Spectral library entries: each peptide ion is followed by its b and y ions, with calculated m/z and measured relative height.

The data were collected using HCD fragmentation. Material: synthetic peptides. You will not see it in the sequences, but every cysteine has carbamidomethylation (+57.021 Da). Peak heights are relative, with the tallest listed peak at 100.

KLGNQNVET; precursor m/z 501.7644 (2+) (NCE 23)
120.066 64 y1+
242.186 5 b2+
249.108 25 y2+
299.208 2 b3+
328.180 26 b6++
348.177 3 y3+
377.714 24 b7++
442.235 25 b8++
541.309 6 b5+
655.352 30 b6+
754.421 100 b7+
883.463 74 b8+

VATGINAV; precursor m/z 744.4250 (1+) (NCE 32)
171.113 57 b2+
189.123 11 y2+
272.160 80 b3+
303.166 49 y3+
329.182 100 b4+
442.266 36 b5+
556.309 26 b6+
574.320 19 y6+
627.346 39 b7+

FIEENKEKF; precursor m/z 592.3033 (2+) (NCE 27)
166.086 29 y1+
261.160 4 b2+
294.181 34 y2+
390.202 5 b3+
423.224 5 y3+
509.764 11 b8++
518.769 31 y8++
761.383 17 b6+
890.425 100 b7+
1018.520 19 b8+

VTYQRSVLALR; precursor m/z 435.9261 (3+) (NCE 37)
175.119 63 y1+
201.123 11 b2+
288.203 8 y2+
359.240 20 y3+
368.193 1 b6++
407.767 6 y7++
471.796 21 y8++
472.324 28 y4+
553.327 85 y9++
571.393 10 y5+
603.851 100 y10++
648.346 1 b5+
658.425 32 y6+
735.378 7 b6+

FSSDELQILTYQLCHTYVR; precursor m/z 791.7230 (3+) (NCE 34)
175.119 34 y1+
235.108 53 b2+
274.187 10 y2+
418.198 4 y6++
437.167 12 b4+
437.251 20 y3+
474.740 4 y7++
538.298 36 y4+
538.769 12 y8++
566.209 11 b5+
620.301 26 y9++
670.824 35 y10++
675.357 45 y5+
679.293 9 b6+
727.366 55 y11++
783.909 35 y12++
835.388 83 y6+
847.938 17 y13++
904.480 17 y14++
920.436 3 b8+
948.472 75 y7+
1070.031 7 y17++
1076.531 74 y8+
1113.547 4 y18++
1239.594 73 y9+
1340.642 100 y10+
1453.726 80 y11+
1566.810 23 y12+
1694.868 7 y13+

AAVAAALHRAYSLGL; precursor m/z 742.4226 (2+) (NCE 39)
132.102 9 y1+
143.081 47 b2+
189.123 15 y2+
242.150 100 b3+
302.207 2 y3+
313.187 38 b4+
384.224 22 b5+
390.224 4 y7++
431.256 8 b9++
455.261 10 b6+
458.754 1 y8++
466.775 6 b10++
548.307 3 b11++
568.345 2 b7+
586.333 1 y11++
591.823 3 b12++
705.404 2 b8+
779.441 16 y7+
861.505 4 b9+
916.500 38 y8+
932.542 2 b10+
1029.584 26 y9+
1095.606 1 b11+
1100.621 35 y10+
1171.658 36 y11+
1182.638 1 b12+
1242.695 38 y12+
1341.764 5 y13+

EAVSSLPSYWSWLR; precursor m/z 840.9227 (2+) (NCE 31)
175.119 3 y1+
201.087 14 b2+
288.203 2 y2+
300.155 5 b3+
387.187 1 b4+
474.219 2 b5+
474.282 2 y3+
547.775 4 y8++
561.314 4 y4+
587.304 1 b6+
747.394 5 y5+
910.457 3 y6+
997.489 4 y7+
1094.542 100 y8+
1207.626 8 y9+
1294.658 9 y10+
1381.690 15 y11+
1480.758 1 y12+

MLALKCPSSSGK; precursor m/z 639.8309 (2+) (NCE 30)
147.113 36 y1+
204.134 8 y2+
245.132 60 b2+
291.166 6 y3+
316.169 91 b3+
425.708 7 y8++
429.253 16 b4+
482.250 17 y9++
517.769 81 y10++
562.283 58 y6+
574.311 45 y11++
717.379 19 b6+
722.314 100 y7+
850.409 71 y8+
963.493 37 y9+
1034.530 73 y10+

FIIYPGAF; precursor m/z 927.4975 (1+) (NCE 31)
166.086 7 y1+
237.123 11 y2+
261.160 82 b2+
294.145 7 y3+
374.244 31 b3+
391.198 100 y4+
537.307 4 b4+
554.261 27 y5+

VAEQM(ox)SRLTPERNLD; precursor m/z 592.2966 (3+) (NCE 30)
171.113 34 b2+
247.129 1 y2+
300.155 4 b3+
372.188 10 y6++
409.695 5 b7++
422.712 5 y7++
466.237 3 b8++
516.761 3 b9++
517.273 6 y4+
557.304 2 y9++
600.820 11 y10++
646.315 2 y5+
674.338 17 y11++
738.367 34 y12++
743.368 36 y6+
802.888 99 y13++
818.383 2 b7+
838.407 100 y14++
844.416 6 y7+
957.500 2 y8+
1032.514 1 b9+